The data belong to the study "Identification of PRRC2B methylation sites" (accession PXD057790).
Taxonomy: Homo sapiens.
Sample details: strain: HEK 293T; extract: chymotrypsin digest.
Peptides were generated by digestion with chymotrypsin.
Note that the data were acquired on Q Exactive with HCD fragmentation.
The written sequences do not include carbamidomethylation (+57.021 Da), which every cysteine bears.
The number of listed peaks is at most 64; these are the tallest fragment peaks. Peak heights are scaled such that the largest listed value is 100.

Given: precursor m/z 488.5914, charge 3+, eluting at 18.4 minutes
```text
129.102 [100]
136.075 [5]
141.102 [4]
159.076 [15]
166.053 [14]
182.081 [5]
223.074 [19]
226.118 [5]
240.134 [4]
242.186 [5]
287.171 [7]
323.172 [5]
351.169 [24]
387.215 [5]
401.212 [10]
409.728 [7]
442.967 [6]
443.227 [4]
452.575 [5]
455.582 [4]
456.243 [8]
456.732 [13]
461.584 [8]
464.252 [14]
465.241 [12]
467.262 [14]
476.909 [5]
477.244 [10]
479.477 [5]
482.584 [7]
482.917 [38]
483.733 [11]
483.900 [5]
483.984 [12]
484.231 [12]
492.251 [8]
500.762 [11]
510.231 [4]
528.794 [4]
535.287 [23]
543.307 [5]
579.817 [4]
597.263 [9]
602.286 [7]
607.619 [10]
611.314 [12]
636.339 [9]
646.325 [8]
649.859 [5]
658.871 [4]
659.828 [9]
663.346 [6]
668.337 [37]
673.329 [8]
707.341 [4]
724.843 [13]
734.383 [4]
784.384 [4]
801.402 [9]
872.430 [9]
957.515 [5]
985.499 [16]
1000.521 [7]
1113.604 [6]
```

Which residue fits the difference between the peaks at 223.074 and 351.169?
Here the gap is 128.095, a match for lysine (K) with its residue mass of 128.095.

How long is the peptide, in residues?
Its length is 13 residues.

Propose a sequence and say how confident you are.
KNTRETAQAIKGM[+15.9949] (very strong, 99%)

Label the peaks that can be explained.
y2-CH4SO (159.08); y1 (166.05); y2 (223.07); b2-NH3 (226.12); internal IK (242.19); y3-CH4SO (287.17); y3 (351.17); b7++ (401.21); b8-NH3++ (456.73); y4 (464.25); b8++ (465.24); precursor-CH4SO+++ (467.26); precursor-H2O+++ (482.58); precursor-NH3+++ (482.92); b9-NH3++ (492.25); b9++ (500.76); y5 (535.29); y11++ (611.31); y12-CH4SO++ (636.34); y6-NH3 (646.33); b12++ (649.86); y12-NH3++ (659.83); y6 (663.35); y12++ (668.34); y7 (734.38); b7-NH3 (784.38); b9 (1000.52); b10 (1113.60)

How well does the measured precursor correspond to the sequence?
Using the theoretical m/z of 488.5927, one obtains an error of -2.6 ppm.